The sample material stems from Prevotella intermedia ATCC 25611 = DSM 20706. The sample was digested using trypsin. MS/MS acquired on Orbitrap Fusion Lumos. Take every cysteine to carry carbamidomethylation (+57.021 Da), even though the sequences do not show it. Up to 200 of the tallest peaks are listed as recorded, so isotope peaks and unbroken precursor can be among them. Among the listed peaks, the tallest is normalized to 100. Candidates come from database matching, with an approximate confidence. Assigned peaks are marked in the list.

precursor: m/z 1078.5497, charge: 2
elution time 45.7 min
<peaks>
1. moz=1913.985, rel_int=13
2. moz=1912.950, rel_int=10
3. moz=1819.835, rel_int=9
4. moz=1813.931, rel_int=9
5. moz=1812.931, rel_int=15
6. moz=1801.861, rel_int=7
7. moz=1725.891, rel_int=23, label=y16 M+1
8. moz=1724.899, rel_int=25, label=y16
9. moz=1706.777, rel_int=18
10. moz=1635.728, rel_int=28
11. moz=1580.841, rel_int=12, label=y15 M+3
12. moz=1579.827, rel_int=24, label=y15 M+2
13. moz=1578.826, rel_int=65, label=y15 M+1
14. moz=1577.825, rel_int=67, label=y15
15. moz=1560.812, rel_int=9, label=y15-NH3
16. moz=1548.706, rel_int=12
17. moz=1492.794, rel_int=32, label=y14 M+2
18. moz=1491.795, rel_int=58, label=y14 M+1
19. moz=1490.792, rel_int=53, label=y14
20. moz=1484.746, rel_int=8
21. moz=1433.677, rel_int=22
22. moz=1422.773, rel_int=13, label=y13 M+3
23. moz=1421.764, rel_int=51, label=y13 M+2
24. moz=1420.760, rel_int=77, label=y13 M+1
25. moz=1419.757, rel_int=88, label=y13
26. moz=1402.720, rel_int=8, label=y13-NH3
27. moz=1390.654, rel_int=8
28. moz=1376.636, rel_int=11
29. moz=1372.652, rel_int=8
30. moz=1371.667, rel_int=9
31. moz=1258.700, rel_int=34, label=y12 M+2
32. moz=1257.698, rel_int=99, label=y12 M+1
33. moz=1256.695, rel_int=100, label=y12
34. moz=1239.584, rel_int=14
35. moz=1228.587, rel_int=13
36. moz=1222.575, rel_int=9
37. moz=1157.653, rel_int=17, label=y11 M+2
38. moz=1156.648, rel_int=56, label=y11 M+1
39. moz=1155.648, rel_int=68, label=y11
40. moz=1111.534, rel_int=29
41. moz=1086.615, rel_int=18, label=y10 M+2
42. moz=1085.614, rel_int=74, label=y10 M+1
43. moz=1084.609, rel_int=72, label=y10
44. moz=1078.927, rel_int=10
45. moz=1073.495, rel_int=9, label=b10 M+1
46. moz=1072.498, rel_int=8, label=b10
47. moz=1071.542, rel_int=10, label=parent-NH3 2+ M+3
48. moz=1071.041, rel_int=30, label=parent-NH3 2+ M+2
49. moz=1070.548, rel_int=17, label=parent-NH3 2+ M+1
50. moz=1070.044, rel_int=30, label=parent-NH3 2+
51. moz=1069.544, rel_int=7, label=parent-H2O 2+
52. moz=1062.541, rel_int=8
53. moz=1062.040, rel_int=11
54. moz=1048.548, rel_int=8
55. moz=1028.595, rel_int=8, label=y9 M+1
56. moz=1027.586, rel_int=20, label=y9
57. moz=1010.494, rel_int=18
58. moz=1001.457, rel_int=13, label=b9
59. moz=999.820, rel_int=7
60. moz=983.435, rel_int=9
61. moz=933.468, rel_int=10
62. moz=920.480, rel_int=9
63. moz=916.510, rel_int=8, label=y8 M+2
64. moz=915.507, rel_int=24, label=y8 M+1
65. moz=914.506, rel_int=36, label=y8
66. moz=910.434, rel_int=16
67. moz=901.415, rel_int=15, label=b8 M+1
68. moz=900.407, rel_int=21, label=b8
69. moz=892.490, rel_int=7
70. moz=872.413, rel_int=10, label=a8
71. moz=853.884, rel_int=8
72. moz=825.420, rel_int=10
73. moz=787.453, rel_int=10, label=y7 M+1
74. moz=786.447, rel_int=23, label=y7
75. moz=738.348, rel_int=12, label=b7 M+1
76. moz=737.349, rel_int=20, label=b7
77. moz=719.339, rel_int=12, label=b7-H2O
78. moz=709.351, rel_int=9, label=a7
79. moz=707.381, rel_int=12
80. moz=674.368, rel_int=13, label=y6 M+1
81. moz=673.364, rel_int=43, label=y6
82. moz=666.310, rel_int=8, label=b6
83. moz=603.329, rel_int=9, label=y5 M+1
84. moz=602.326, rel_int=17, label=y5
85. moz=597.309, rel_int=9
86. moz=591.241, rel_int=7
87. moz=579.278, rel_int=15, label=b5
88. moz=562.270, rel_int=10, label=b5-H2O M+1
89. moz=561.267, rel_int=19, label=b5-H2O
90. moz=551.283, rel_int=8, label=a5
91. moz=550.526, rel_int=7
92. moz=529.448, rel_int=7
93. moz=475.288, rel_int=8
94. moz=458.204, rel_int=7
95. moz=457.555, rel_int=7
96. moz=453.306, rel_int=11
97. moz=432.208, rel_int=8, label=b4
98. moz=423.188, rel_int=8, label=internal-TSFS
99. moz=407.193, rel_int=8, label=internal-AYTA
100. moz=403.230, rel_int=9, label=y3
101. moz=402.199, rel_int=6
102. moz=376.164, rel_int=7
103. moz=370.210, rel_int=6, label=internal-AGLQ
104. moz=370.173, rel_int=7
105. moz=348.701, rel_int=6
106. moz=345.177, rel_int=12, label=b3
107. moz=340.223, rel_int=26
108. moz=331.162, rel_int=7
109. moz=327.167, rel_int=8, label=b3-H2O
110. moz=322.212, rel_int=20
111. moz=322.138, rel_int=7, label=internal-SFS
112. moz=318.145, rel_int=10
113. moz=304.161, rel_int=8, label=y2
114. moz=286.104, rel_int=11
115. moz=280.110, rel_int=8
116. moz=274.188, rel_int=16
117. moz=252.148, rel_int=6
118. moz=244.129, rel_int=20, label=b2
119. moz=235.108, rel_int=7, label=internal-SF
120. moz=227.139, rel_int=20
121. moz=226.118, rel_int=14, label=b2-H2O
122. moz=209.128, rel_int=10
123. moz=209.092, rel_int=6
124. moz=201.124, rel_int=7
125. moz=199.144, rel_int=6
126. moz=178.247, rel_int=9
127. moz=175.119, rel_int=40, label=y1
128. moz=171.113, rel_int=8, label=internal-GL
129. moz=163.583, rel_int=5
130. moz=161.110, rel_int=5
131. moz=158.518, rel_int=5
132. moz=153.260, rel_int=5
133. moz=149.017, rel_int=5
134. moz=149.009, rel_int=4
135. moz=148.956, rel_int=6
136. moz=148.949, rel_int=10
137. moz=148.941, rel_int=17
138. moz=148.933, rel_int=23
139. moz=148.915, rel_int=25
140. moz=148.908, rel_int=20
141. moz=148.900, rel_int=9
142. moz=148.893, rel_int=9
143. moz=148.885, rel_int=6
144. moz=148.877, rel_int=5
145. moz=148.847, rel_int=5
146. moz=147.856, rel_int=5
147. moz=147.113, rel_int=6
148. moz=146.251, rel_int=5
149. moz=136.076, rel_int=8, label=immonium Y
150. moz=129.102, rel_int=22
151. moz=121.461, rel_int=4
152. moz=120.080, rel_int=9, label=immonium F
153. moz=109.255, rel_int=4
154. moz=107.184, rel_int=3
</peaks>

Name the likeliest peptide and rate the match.
KDTSFSAYTAGLQIAAQVER, probability 0.99

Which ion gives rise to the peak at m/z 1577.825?
m/z 1577.825: y15, the last 15 residues (SAYTAGLQIAAQVER), charge 1+.

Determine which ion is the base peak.
Ion y12 is the peak at m/z 1256.695: the last 12 residues (TAGLQIAAQVER), charge 1+.

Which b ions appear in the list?
b2, b3, b4, b5, b6, b7, b8, b9 and b10.

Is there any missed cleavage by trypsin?
The missed-cleavage count is 1, with no cut after K1.